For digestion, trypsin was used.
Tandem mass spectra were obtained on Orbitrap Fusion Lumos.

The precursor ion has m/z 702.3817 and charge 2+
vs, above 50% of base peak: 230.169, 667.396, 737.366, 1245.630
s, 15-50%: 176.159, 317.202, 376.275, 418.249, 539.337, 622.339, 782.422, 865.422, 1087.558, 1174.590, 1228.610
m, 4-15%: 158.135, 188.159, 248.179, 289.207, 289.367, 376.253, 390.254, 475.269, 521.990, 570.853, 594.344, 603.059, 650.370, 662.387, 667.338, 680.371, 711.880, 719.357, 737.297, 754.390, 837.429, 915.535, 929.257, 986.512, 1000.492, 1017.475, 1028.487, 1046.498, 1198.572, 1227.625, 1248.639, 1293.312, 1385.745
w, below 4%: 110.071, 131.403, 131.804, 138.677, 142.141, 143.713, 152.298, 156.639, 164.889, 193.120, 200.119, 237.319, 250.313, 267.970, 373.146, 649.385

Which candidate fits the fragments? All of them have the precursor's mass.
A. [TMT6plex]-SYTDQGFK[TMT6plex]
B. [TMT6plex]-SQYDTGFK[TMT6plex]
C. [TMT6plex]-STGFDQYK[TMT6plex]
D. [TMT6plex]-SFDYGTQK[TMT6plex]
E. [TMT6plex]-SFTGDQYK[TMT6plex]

Option: C; peptide: [TMT6plex]-STGFDQYK[TMT6plex]. Matches among the b and y ions: 4 for A, 4 for B, 13 for C, 4 for D and 10 for E.

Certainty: 0.99
Assignments: tag ion 230.169; a1 289.207; b1 317.202; y1 376.275; a2 390.254; b2 418.249; b3 475.269; y2 539.337; a4 594.344; b4 622.339; y3-H2O 649.385; y3-NH3 650.370; y3 667.396; b5-H2O 719.357; b5 737.366; y4 782.422; a6 837.429; b6 865.422; y6 986.512; a7 1000.492; b7 1028.487; y7 1087.558